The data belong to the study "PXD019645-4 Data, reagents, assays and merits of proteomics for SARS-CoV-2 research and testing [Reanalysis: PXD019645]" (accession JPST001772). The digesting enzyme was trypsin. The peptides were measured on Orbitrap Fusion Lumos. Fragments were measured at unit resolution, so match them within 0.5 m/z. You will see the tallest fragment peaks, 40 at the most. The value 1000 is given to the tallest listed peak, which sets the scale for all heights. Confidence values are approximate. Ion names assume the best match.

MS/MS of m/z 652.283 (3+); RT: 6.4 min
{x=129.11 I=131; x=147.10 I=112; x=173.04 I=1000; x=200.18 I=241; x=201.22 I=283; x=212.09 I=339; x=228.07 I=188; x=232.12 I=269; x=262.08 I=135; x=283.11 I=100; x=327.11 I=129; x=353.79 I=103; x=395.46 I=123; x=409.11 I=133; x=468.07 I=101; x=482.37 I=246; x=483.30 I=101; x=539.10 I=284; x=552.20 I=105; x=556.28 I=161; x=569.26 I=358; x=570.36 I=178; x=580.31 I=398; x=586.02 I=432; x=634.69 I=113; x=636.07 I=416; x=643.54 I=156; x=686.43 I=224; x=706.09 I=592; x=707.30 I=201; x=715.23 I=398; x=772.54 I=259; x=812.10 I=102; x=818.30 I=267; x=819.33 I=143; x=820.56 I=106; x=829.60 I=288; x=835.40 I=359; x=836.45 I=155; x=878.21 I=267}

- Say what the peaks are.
  173.04 [a2], 201.22 [b2], 232.12 [y2], 353.79 [y6++], 482.37 [y4 or y8++], 569.26 [y5], 570.36 [y5 13C], 586.02 [y15+++], 636.07 [y10++], 686.43 [y11++], 706.09 [y6], 715.23 [y12++], 818.30 [y7-NH3], 819.33 [y7-NH3 13C], 829.60 [y14++], 835.40 [y7], 836.45 [y7 13C], 878.21 [y15++]

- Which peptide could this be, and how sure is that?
  SIPNDGTC[+57.0215]FQEHSSYGR (prob. 99%)

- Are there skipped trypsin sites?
  The peptide contains none.

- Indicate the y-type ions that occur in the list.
  y2, y5, y6, y7, y10, y11, y12, y14 and y15.